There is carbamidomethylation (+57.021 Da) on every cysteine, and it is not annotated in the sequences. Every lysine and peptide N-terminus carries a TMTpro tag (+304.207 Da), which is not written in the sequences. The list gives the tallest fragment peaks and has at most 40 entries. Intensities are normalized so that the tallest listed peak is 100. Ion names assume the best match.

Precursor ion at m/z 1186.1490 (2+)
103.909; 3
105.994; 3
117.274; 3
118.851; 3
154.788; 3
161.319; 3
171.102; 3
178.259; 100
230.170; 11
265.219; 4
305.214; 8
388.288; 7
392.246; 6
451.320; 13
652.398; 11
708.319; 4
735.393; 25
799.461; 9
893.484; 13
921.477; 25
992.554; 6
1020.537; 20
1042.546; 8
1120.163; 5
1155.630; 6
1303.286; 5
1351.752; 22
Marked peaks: [(451.320, "y1"), (652.398, "y3"), (799.461, "y4"), (1042.546, "y6"), (1155.630, "y7"), (1351.752, "y9"), (392.246, "b1"), (735.393, "b5"), (921.477, "b6"), (1020.537, "b7"), (893.484, "a6"), (305.214, "whole tag")]
Suggested sequence: SGTGQWVPVLQDFSNK, confident
Modified residues: only the fixed ones
Chemical formula: C95[13C]14H169N23[15N]4O31
Calculated mass: 2370.2829 Da
Precursor mass error: +0.2 ppm
Intensity explained: 50%
Backbone bonds with an ion: 9 of 15
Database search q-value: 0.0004
Protein: T-cell immunomodulatory protein (Itfg1, Q99KW9)
Protein positions: 293-308
Species: Mus musculus
Residues whose order the peaks leave open: G2-Q5, P8-V9, Q11-D12, S14-N15

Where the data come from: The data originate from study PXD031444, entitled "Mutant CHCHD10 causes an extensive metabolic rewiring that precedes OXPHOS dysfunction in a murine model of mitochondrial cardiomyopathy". Sample source (organism): Mus musculus. Sample details: material: heart. The proteins were cleaved with trypsin. The fragmentation method was HCD, and the measurements were made on Orbitrap Fusion Lumos.